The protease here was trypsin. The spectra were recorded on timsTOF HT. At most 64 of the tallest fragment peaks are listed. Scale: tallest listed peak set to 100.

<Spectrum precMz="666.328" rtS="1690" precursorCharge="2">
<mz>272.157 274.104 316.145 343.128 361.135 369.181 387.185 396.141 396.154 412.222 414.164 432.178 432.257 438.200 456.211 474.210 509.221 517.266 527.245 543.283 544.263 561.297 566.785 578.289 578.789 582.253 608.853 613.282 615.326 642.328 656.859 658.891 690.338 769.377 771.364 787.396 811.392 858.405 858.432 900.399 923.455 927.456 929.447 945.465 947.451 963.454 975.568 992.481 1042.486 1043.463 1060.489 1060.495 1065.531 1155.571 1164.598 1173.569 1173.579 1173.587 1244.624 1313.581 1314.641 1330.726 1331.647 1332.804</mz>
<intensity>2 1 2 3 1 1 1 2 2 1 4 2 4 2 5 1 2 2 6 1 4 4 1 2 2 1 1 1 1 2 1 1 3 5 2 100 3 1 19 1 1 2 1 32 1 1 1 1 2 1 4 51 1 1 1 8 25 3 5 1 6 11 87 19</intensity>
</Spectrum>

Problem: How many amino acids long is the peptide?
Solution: 12 residues long.

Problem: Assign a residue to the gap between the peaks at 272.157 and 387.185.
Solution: The interval measures 115.028 and matches aspartate (D), residue mass 115.027.

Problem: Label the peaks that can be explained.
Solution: 272.16 b3, 274.10 internal DSA, 369.18 b4-H2O, 387.19 b4, 432.26 y3, 456.21 b5-H2O, 474.21 b5, 527.25 b6-H2O, 543.28 y4-H2O, 544.26 y4-NH3, 561.30 y4, 578.29 y10-H2O^2, 578.79 y10-NH3^2, 613.28 internal PEEKE, 690.34 y5, 769.38 y6-H2O, 771.36 b8, 787.40 y6, 858.43 y7, 900.40 b9, 927.46 y8-H2O, 945.47 y8, 1042.49 y9-H2O, 1043.46 y9-NH3, 1060.49 y9, 1155.57 y10-H2O, 1173.58 y10, 1244.62 y11, 1331.65 parent

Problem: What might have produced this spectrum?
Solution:
1. SAIDSAPEEKER - 0.99

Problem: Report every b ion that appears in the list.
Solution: b3, b4, b5, b8 and b9.

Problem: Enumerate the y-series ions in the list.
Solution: y3, y4, y5, y6, y7, y8, y9, y10 and y11.

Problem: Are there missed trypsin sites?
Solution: Cleavage did not occur after K10; the total is 1.